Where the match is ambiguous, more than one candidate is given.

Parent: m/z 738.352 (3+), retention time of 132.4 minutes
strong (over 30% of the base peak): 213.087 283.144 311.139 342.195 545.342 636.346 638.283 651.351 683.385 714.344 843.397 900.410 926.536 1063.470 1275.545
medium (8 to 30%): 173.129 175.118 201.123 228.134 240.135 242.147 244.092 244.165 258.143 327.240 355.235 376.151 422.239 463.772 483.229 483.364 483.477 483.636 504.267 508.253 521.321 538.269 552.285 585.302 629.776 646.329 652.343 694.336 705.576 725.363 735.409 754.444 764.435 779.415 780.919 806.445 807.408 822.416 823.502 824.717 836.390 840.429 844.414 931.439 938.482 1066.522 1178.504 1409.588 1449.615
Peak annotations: 422.239 (y3 +FQK) | 585.302 (y4 +Y) | 714.344 (y5 +E) | 843.397 (y6 +E) | 900.410 (y7 +G) | 1063.470 (y8 +Y) | 1178.504 (y9 +D) | 1275.545 (y10 +P) | 638.283 (y10^2+) | 1449.615 (y12 +SS) | 311.139 (b2 +YF) | 538.269 (b5 +VGA) | 651.351 (b6 +L) | 764.435 (b7 +L) | 258.143 (y2-NH3) | 629.776 (y10-NH3^2+) | 283.144 (a2) | 173.129 (int(LS-CO)) | 201.123 (int(LS)) | 213.087 (int(PD)) | 228.134 (int(VGA)) | 355.235 (int(GALL)) | 376.151 (int(PDY))
Putative peptide: YFVGALLSSPDYGEEYFQK (near certain, 99%)
PTMs: none
Chemical formula: C105H145N21O32
Share of listed intensity explained: 48%
Backbone bonds with an ion: 12 of 18
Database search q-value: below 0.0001
Protein's organism: Enterocloster hominis

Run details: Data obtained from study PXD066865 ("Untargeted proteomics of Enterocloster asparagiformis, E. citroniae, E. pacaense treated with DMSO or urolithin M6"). Sample conditions: material: cell lysate; treatment: vehicle (DMSO); time: 4 h. Peptides were produced with trypsin as the protease. Data were collected on Orbitrap Fusion.